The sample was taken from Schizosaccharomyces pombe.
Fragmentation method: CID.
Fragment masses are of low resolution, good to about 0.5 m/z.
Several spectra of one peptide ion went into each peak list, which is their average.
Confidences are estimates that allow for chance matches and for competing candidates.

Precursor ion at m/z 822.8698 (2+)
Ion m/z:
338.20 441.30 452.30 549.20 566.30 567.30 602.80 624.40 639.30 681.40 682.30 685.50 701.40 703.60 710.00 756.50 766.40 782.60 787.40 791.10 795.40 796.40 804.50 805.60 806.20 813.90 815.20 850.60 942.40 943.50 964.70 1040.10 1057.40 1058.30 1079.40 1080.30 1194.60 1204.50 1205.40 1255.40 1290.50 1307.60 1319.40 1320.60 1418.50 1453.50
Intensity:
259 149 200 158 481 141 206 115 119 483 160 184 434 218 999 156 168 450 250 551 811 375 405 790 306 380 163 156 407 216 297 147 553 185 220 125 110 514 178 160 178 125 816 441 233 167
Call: ILVDM[Oxidation]DFNDNNYR 99%
Modifications: oxidation on M5
Molecular formula: C70H105N19O25S
Monoisotopic mass: 1643.7250 Da
Bonds covered: 11 of 12
Source protein: SAGA complex/NuA4 acetyltransferase complex subunit Tra1 (tra1, Q9HFE8)
Order not shown by the fragments: Y12-R13
What each peak is: 338.20 (y2), 452.30 (y3), 566.30 (y4), 681.40 (y5), 795.40 (y6), 942.40 (y7), 1057.40 (y8), 1204.50 (y9), 602.80 (y9 2+), 1319.40 (y10), 1418.50 (y11), 710.00 (y11 2+), 766.40 (y12 2+), 441.30 (b4), 703.60 (b6), 850.60 (b7), 964.70 (b8), 1079.40 (b9), 1307.60 (b11), 549.20 (y4-NH3), 685.50 (b6-H2O), 1290.50 (b11-NH3), 1453.50 (b12-NH3), 813.90 (parent-H2O 2+), 567.30 (y4 isotope), 682.30 (y5 isotope), 796.40 (y6 isotope), 943.50 (y7 isotope), 1058.30 (y8 isotope), 1080.30 (b9 isotope), 1205.40 (y9 isotope), 1320.60 (y10 isotope)